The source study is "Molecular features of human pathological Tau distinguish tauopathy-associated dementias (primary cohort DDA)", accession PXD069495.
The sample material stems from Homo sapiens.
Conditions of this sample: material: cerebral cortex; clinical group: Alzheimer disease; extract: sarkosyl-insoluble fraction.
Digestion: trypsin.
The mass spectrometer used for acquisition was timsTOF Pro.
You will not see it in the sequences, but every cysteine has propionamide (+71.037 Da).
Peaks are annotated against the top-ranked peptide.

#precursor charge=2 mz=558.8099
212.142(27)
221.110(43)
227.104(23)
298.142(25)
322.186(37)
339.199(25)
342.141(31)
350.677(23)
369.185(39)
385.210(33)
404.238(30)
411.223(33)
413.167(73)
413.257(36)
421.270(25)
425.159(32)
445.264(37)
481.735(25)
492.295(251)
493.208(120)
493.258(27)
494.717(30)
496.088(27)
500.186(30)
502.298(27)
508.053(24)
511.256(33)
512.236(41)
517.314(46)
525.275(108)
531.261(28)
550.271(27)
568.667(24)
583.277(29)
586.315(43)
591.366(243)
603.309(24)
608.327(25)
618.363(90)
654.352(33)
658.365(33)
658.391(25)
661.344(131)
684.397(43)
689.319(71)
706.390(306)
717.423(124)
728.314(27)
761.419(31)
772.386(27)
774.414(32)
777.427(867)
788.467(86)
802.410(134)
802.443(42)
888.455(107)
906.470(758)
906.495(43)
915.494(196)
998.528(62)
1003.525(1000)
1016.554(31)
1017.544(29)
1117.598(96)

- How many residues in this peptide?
  10 residues in total.

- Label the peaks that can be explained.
  1003.525 y9, 777.427 y7, 906.470 y8, 706.390 y6, 492.295 y4, 591.366 y5, 888.455 y8-H2O, 413.167 int. PEAD, 512.236 int. PEADV, 322.186 y2, 385.210 int. DVAV, 411.223 b4, 583.277 int. PEADVA, 493.258 y9-H2O 2+, 298.142 int. PEA, 227.104 int. PE

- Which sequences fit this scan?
  LPEADVAVFR
Est. probability: 0.99
Also possible: nothing close
Another precursor seems to contribute: TVEEAENIAVTSGVVR (3+, m/z 558.64): 517.314 y5, 618.363 y6, 717.423 y7, 788.467 y8